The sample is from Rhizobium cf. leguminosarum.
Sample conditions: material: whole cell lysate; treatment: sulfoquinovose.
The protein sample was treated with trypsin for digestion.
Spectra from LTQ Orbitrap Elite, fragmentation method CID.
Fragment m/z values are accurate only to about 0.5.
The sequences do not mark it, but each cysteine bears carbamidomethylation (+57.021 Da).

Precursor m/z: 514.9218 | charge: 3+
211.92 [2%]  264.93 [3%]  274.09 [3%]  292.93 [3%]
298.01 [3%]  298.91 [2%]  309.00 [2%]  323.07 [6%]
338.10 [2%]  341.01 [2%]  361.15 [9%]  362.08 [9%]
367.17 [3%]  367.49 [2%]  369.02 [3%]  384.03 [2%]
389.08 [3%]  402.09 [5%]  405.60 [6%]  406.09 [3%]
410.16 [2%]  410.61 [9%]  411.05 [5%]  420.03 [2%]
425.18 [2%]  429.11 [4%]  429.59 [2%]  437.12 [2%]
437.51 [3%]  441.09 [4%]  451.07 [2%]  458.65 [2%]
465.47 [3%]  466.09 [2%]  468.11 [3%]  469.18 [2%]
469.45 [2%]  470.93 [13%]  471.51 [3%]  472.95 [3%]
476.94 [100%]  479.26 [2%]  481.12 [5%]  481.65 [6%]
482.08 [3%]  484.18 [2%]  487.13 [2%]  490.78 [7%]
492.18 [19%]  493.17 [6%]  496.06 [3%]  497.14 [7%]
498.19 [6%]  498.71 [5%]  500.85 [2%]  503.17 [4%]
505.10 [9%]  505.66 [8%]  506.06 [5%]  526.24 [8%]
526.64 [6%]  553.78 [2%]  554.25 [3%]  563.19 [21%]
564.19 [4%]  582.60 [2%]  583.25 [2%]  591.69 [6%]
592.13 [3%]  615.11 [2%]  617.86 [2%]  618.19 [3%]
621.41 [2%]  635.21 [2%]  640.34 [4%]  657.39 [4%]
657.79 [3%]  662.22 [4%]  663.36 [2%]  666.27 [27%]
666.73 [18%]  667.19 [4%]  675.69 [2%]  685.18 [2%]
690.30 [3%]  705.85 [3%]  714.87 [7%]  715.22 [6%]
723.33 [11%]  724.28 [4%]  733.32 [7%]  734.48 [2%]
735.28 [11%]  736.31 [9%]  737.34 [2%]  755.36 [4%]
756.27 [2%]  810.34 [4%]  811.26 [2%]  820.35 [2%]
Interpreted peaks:
| m/z | ion |
|---|---|
| 274.09 | y2 +VR |
| 361.15 | y3 +S |
| 492.18 | y4 +M |
| 563.19 | y5 +A |
| 723.33 | y6 +C |
| 362.08 | y6²⁺ |
| 810.34 | y7 +S |
| 505.10 | y9²⁺ +QA |
| 666.27 | y12²⁺ +PKP |
| 476.94 | y13³⁺ +P |
| 437.12 | b5 |
| 662.22 | b7 +PQ |
| 733.32 | b8 +A |
| 820.35 | b9 +S |
| 410.61 | b9²⁺ |
| 493.17 | y4 iso1 |
| 564.19 | y5 iso1 |
| 663.36 | b7 iso1 |
| 724.28 | y6 iso1 |
| 734.48 | b8 iso1 |
| 811.26 | y7 iso1 |
Peptide matches:
1. GGPPKPQASCAMSVR (0.99)
Modifications: only the fixed ones; Elemental formula: C63H107N21O20S2; Monoisotopic mass: 1541.7443 Da; Precursor error: -0.5 ppm; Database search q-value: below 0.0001; Precursor neutral mass: 1541.744 Da